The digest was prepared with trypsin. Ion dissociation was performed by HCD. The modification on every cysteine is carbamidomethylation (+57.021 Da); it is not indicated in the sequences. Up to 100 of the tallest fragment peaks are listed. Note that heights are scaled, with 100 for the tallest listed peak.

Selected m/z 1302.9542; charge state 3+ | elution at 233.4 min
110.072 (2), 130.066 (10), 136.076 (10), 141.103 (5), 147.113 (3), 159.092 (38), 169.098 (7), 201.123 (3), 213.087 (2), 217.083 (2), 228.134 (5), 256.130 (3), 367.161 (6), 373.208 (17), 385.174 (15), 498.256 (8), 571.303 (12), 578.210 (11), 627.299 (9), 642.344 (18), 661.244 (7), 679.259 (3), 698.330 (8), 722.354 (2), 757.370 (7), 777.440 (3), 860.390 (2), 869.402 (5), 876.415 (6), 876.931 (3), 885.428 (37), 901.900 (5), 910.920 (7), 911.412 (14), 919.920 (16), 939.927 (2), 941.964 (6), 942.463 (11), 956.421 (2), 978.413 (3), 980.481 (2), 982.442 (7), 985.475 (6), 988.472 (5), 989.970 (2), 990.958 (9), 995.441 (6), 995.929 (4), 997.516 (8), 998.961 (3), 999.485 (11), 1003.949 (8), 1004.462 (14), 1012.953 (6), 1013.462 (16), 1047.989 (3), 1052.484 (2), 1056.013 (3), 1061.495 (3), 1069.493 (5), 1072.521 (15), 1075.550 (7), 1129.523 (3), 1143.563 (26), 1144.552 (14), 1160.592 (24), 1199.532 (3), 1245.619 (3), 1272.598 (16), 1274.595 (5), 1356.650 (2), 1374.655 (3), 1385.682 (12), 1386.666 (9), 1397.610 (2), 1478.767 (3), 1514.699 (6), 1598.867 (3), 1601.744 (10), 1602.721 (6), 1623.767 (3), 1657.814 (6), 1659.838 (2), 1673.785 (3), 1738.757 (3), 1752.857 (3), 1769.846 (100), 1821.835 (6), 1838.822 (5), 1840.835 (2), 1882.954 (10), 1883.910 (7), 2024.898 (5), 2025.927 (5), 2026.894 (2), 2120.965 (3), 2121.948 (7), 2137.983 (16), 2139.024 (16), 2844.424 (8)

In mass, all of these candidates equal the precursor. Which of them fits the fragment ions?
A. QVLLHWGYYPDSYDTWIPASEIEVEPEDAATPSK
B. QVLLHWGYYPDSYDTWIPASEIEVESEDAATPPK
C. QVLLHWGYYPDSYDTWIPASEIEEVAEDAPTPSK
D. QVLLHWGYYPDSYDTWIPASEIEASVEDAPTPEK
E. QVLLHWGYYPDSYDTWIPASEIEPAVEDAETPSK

Choice D (QVLLHWGYYPDSYDTWIPASEIEASVEDAPTPEK). Matched b and y ions: 21 for A, 21 for B, 21 for C, 27 for D and 22 for E.

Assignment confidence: 99%
Fragment assignments: {"110.072": "H immonium", "130.066": "y2-NH3^2", "136.076": "Y immonium", "141.103": "int(PA-CO)", "147.113": "y1", "159.092": "W immonium", "169.098": "int(PA)", "213.087": "int(PD)", "217.083": "int(DT)", "228.134": "b2", "256.130": "int(PAS)", "373.208": "y3", "498.256": "int(PASEI)", "571.303": "y5", "578.210": "int(PDSYD)", "627.299": "int(PASEIE)", "642.344": "y6", "679.259": "int(PDSYDT)", "757.370": "y7", "777.440": "b6", "860.390": "b14-H2O^2", "869.402": "b14^2", "876.415": "y17-H2O^2", "885.428": "y17^2", "910.920": "b15-H2O^2", "911.412": "b15-NH3^2", "919.920": "b15^2", "941.964": "y18^2", "942.463": "y18^2 iso1", "980.481": "b8-NH3", "985.475": "y9", "997.516": "b8", "1003.949": "b16-H2O^2", "1004.462": "b16-NH3^2", "1012.953": "b16^2", "1069.493": "b17^2", "1072.521": "y10", "1143.563": "y11", "1144.552": "b19-H2O^2", "1160.592": "b9", "1272.598": "y12", "1385.682": "y13", "1514.699": "y14", "1601.744": "y15", "1769.846": "y17", "1821.835": "b15-NH3", "1838.822": "b15", "1882.954": "y18", "2024.898": "b16", "2120.965": "b17-NH3", "2137.983": "b17"}